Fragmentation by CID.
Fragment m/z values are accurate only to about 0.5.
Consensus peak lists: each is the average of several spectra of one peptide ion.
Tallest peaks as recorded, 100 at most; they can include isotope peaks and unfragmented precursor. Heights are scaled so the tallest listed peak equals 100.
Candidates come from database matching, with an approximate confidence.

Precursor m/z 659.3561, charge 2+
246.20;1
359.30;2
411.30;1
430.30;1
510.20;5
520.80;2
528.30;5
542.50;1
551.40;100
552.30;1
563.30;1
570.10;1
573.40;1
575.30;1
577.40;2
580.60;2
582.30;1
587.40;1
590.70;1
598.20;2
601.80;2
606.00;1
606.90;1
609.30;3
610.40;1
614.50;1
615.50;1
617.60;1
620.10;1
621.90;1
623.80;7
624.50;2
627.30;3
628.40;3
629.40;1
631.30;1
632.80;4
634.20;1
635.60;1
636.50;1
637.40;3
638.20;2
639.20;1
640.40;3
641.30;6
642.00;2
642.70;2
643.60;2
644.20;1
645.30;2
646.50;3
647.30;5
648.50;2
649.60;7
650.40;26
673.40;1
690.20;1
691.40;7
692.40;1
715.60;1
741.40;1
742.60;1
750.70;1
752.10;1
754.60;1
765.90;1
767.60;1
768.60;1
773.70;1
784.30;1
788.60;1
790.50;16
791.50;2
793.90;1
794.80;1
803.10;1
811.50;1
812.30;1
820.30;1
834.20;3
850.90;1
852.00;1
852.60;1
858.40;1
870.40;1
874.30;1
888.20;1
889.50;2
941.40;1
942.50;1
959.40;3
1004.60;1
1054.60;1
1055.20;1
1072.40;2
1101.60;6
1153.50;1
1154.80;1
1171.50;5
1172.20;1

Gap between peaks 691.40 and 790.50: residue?
The residue mass of valine (V) is 99.07, which matches the gap of 99.10.

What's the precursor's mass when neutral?
1316.698 Da, obtained as 2 × (m/z − 1.00728).

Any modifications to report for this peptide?
The answer is no.

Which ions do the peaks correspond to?
y3+ = 359.30, y6+ = 691.40, y7+ = 790.50, y8+ = 889.50, y10+ = 1101.60, y10++ = 551.40, b5+ = 528.30, b6+ = 627.30, b9+ = 959.40, b10+ = 1072.40, b11+ = 1171.50, b5-H2O+ = 510.20, b6-H2O+ = 609.30, parent-H2O++ = 650.40, b6-H2O+ iso1 = 610.40, y6+ iso1 = 692.40, y7+ iso1 = 791.50

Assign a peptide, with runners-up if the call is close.
DTPDVVNFALVK
Assignment confidence: 99%